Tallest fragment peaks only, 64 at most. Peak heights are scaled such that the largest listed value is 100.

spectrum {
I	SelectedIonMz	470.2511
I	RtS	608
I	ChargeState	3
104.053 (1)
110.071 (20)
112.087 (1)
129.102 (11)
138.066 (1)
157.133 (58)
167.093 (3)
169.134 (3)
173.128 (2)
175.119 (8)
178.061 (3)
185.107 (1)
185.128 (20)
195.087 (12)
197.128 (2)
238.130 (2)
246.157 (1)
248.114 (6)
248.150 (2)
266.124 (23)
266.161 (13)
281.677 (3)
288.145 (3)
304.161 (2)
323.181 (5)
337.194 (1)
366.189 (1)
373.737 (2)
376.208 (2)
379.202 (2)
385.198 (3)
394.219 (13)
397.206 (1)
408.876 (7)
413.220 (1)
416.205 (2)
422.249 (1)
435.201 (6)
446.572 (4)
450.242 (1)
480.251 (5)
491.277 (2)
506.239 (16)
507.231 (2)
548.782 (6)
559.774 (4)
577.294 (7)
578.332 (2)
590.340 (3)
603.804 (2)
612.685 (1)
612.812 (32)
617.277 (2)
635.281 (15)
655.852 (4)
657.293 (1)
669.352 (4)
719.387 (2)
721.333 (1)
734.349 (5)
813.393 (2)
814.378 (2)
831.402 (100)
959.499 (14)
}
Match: ALAGHKPVEAMER (confidence 99%)
Calculated monoisotopic mass: 1407.7293 Da
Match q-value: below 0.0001
Observed mass: 1407.731 Da
Marked peaks: {"104.05": "imm(M)", "110.07": "imm(H)", "112.09": "imm(R-NH3)", "157.13": "a2+", "167.09": "int GH-CO", "169.13": "int PV-CO", "175.12": "y1+", "185.13": "b2+", "195.09": "int GH", "197.13": "int PV", "266.12": "int AGH", "266.16": "int HK", "304.16": "y2+", "323.18": "int GHK", "385.20": "y10+++", "394.22": "int AGHK", "397.21": "int PVEA", "408.88": "y11+++", "416.21": "y7++", "422.25": "a5+", "435.20": "y3+", "446.57": "y12+++", "450.24": "b5+", "480.25": "y8++", "506.24": "y4+", "548.78": "y9++", "577.29": "y10++", "603.80": "y11-H2O++", "612.81": "y11++", "617.28": "y5-H2O+", "635.28": "y5+", "657.29": "int PVEAME", "669.35": "y12++", "734.35": "y6+", "813.39": "y7-H2O+", "814.38": "y7-NH3+", "831.40": "y7+", "959.50": "y8+"}

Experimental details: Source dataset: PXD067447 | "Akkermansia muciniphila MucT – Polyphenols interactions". Sample: Akkermansia muciniphila ATCC BAA-835. Proteins were digested with trypsin. MS2 spectra: HCD, acquired on Orbitrap Exploris 480.